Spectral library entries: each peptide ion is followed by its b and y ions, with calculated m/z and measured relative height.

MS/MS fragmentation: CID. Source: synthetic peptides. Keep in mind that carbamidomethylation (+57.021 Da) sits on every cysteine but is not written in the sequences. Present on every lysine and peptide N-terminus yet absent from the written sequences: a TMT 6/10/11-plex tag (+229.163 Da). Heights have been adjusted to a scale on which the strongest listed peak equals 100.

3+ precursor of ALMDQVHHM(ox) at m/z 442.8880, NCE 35
166.053,24 (y1); 220.589,14 (y3^2+); 270.123,10 (y4^2+); 301.207,19 (b1);
303.112,43 (y2); 334.153,19 (y5^2+); 391.666,19 (y6^2+); 414.291,86 (b2);
457.186,5 (y7^2+); 512.776,29 (b7^2+); 513.728,19 (y8^2+); 539.240,38 (y4);
545.332,57 (b3); 581.305,100 (b8^2+); 660.359,81 (b4); 667.298,5 (y5);
782.325,10 (y6); 788.417,38 (b5); 887.486,14 (b6); 1024.545,5 (b7)

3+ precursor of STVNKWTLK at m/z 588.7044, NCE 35
317.202,17 (b1); 376.276,100 (y1); 388.747,1 (y4^2+); 418.250,14 (b2);
489.360,61 (y2); 494.813,88 (b5^2+); 517.318,53 (b3); 567.376,62 (y5^2+);
590.407,3 (y3); 624.397,55 (y6^2+); 631.361,14 (b4); 638.377,75 (b7^2+);
673.932,14 (y7^2+); 694.919,33 (b8^2+); 724.456,63 (y8^2+); 776.487,45 (y4);
988.619,3 (b5); 1174.698,3 (b6); 1275.746,3 (b7)

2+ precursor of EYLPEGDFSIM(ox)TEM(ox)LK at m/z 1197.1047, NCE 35
522.276,38 (b2); 635.360,100 (b3); 636.395,38 (y3); 861.456,38 (b5);
1033.504,88 (b7); 1360.705,38 (y9); 1380.688,12 (b10); 1532.754,12 (y11);
1758.849,62 (y13)

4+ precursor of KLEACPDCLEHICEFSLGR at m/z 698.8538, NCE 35
232.140,2 (y2); 294.218,2 (b1^2+); 345.224,2 (y3); 350.760,1 (b2^2+);
373.519,2 (y9^3+); 415.281,11 (b3^2+); 416.533,1 (y10^3+); 432.257,4 (y4);
434.703,2 (y7^2+); 450.800,6 (b4^2+); 491.245,2 (y8^2+); 530.815,15 (b5^2+);
545.913,2 (y13^3+); 559.774,15 (y9^2+); 579.325,13 (y5); 587.428,4 (b1);
604.644,34 (b11^3+); 624.296,5 (y10^2+); 631.608,12 (y15^3+); 636.855,35 (b7^2+);
642.339,16 (b12^3+); 655.287,3 (y16^3+); 680.838,8 (y11^2+); 708.367,13 (y6);
716.870,19 (b8^2+); 738.697,22 (b14^3+); 760.853,20 (y12^2+); 773.412,24 (b9^2+);
787.720,5 (b15^3+); 816.730,5 (b16^3+); 818.366,2 (y13^2+); 829.555,6 (b3);
837.933,100 (b10^2+); 854.425,3 (b17^3+); 866.893,6 (y14^2+); 868.398,65 (y7);
873.432,9 (b18^3+); 900.592,3 (b4); 906.463,9 (b11^2+); 946.908,2 (y15^2+);
963.005,3 (b12^2+); 981.482,28 (y8); 982.427,17 (y16^2+); 1060.623,4 (b5);
1103.490,1 (y18^2+); 1118.541,9 (y9); 1247.584,3 (y10)

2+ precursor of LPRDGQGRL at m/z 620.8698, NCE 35
343.254,14 (b1); 356.221,2 (b4^2+); 449.746,6 (y8^2+); 477.272,6 (b7^2+);
530.305,66 (y5); 555.323,100 (b8^2+); 596.408,6 (b3); 645.331,8 (y6);
711.435,64 (b4); 768.457,2 (b5); 898.485,4 (y8); 953.537,4 (b7)

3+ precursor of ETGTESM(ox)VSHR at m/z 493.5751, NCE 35
175.119,35 (y1); 249.643,5 (y4^2+); 312.178,20 (y2); 323.160,10 (y5^2+);
359.213,5 (b1); 366.677,50 (y6^2+); 399.210,100 (y3); 431.198,20 (y7^2+);
460.260,35 (b2); 481.722,90 (y8^2+); 498.278,30 (y4); 517.282,40 (b3);
618.330,40 (b4); 645.314,20 (y5); 652.803,20 (b10^2+); 732.346,20 (y6);
747.372,55 (b5); 834.404,15 (b6); 981.440,10 (b7)

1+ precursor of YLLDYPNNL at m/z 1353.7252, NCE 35
393.234,3 (b1); 457.241,1 (y4); 506.318,9 (b2); 619.402,11 (b3);
620.304,2 (y5); 734.429,100 (b4); 735.331,5 (y6); 897.492,64 (b5);
961.499,2 (y8); 994.545,2 (b6); 1108.588,5 (b7); 1222.631,13 (b8)

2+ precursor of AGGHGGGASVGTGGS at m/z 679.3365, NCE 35
301.207,1 (b1); 321.140,4 (y4); 358.229,2 (b2); 362.190,16 (b7^2+);
378.162,15 (y5); 397.709,33 (b8^2+); 415.250,4 (b3); 441.225,29 (b9^2+);
477.230,28 (y6); 490.759,14 (b10^2+); 519.270,63 (b11^2+); 529.237,2 (y14^2+);
552.309,39 (b4); 564.262,14 (y7); 569.794,50 (b12^2+); 598.305,47 (b13^2+);
609.331,15 (b5); 626.815,100 (b14^2+); 635.299,9 (y8); 666.352,9 (b6);
692.321,1 (y9); 723.374,7 (b7); 749.342,2 (y10); 794.411,42 (b8);
806.364,14 (y11); 881.443,27 (b9); 943.423,2 (y12); 980.511,59 (b10);
1037.533,9 (b11); 1057.466,1 (y14); 1138.580,1 (b12)

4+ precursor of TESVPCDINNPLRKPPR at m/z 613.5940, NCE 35
331.218,1 (b1); 363.745,1 (y4^2+); 364.912,1 (y7^3+); 369.224,2 (y3);
402.926,1 (y8^3+); 440.940,1 (y9^3+); 460.260,4 (b2); 478.635,46 (y10^3+);
516.977,3 (y11^3+); 546.864,2 (y7^2+); 547.292,28 (b3); 570.321,2 (y12^3+);
602.672,100 (y13^3+); 635.695,1 (y14^3+); 646.361,26 (b4); 660.907,7 (y9^2+);
664.705,1 (y15^3+); 695.051,8 (b14^3+); 717.449,8 (y10^2+); 727.401,2 (b15^3+);
759.752,2 (b16^3+); 774.962,12 (y11^2+); 854.978,6 (y12^2+); 903.444,49 (b6);
1018.471,7 (b7)

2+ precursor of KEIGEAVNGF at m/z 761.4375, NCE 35
337.151,2 (y3); 507.256,2 (y5); 508.313,43 (b5^2+); 543.832,44 (b6^2+);
587.428,6 (b1); 593.366,44 (b7^2+); 636.299,5 (y6); 650.387,100 (b8^2+);
678.898,77 (b9^2+); 693.320,1 (y7); 716.471,11 (b2); 806.404,1 (y8);
829.555,9 (b3); 886.576,3 (b4); 1015.619,10 (b5); 1086.656,11 (b6);
1185.724,14 (b7)

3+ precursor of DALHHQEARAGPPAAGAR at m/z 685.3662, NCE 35
320.182,3 (y7^2+); 345.197,12 (b1); 402.222,6 (b5^2+); 416.234,9 (b2);
466.251,16 (b6^2+); 497.781,84 (y11^2+); 529.318,25 (b3); 530.772,19 (b7^2+);
542.305,9 (y6); 562.302,9 (y12^2+); 566.291,19 (b8^2+); 626.331,34 (y13^2+);
639.357,38 (y7); 644.341,31 (b9^2+); 666.377,59 (b4); 694.861,19 (y14^2+);
696.379,16 (y8); 708.371,9 (b11^2+); 763.390,41 (y15^2+); 767.416,19 (y9);
803.436,9 (b5); 805.423,9 (b13^2+); 819.932,28 (y16^2+); 840.942,12 (b14^2+);
855.451,100 (y17^2+); 876.461,12 (b15^2+); 904.971,25 (b16^2+); 931.495,3 (b6);
940.490,66 (b17^2+); 1060.537,16 (b7)

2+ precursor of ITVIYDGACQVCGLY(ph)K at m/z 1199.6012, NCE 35
343.254,4 (b1); 376.276,9 (y1); 444.302,9 (b2); 543.370,21 (b3);
619.305,8 (y2); 656.454,28 (b4); 704.322,2 (y9^2+); 732.389,5 (y3);
789.411,15 (y4); 790.346,9 (y11^2+); 819.518,11 (b5); 871.878,3 (y12^2+);
934.545,100 (b6); 949.442,6 (y5); 977.954,2 (y14^2+); 991.566,7 (b7);
1028.478,7 (y15^2+); 1048.510,11 (y6); 1062.603,16 (b8); 1176.569,2 (y7);
1222.634,5 (b9); 1336.599,4 (y8); 1350.693,8 (b10); 1407.636,3 (y9);
1449.761,12 (b11); 1464.658,65 (y10); 1579.685,9 (y11); 1609.792,7 (b12);
1666.813,2 (b13); 1742.748,10 (y12); 1779.897,4 (b14); 1855.832,6 (y13);
1954.901,2 (y14)